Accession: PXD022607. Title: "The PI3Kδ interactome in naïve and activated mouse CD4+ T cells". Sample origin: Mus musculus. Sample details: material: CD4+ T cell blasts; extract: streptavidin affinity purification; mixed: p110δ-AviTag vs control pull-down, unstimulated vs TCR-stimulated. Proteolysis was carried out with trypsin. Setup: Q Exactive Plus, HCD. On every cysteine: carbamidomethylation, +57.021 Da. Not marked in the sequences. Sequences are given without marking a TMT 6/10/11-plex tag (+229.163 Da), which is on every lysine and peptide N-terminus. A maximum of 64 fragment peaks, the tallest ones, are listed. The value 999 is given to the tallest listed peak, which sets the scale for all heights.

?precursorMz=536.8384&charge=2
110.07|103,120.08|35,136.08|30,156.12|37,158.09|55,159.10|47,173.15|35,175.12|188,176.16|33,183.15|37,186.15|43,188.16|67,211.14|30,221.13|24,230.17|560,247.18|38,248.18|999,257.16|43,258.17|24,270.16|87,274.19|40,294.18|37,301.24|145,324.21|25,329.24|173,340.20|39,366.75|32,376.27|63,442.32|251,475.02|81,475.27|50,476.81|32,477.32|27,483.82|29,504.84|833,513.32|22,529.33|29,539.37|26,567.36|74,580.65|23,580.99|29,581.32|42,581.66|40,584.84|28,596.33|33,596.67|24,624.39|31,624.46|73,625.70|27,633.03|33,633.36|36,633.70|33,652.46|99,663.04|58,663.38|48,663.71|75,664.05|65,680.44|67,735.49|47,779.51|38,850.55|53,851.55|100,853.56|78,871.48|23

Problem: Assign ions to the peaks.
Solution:
- 175.12: y1 +R
- 274.19: y2 +V
- 329.24: b1 +V
- 442.32: b2 +L
- 539.37: b3 +P
- 652.46: b4 +I
- 158.09: y1-NH3
- 257.16: y2-NH3
- 567.36: y5-CH4SO
- 680.44: y6-CH4SO
- 735.49: b5-CH4SO
- 301.24: a1
- 624.46: a4
- 504.84: precursor-CH4SO^2
- 230.17: whole tag

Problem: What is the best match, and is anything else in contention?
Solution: VLPIM[Oxidation]VR - 99%